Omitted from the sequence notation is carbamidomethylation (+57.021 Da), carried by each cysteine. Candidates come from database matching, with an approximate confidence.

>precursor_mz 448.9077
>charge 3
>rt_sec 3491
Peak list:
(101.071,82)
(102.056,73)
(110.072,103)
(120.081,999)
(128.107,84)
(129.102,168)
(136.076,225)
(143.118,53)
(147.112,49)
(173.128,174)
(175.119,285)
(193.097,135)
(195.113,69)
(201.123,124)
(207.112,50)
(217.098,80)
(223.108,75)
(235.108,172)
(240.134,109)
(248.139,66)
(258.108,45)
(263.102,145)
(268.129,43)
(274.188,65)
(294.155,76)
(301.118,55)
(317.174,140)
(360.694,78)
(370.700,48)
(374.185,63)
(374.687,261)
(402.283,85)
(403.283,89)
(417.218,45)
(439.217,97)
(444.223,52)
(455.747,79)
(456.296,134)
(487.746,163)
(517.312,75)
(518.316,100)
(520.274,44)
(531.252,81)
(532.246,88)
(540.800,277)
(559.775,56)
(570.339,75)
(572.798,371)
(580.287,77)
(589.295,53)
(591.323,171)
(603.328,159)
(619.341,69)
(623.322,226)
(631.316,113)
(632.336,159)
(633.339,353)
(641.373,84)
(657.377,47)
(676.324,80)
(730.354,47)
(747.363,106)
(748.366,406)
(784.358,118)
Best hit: VTGISTM(ox)NPPRR
Reliability: 0.90
Mods: oxidation on M7; Calculated mass: 1343.6980 Da; Precursor error: +2.5 ppm; Intensity explained: 24%; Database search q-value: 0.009; Order taken from the database: G3-I4, S5-R11
Labelled peaks:
173.128 a2
175.119 y1
201.123 b2
240.134 b3-H2O
455.747 y8-CH4SO(2+)
487.746 y8(2+)
540.800 y10-CH4SO(2+)
572.798 y10(2+)
591.323 y11-CH4SO(2+)
623.322 y11(2+)

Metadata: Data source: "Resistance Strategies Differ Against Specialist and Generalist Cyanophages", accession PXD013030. Conditions of this sample: organism: Synechococcus; treatment: cyanophage infection. Protease for the digest: trypsin. Instrument: Q Exactive, HCD.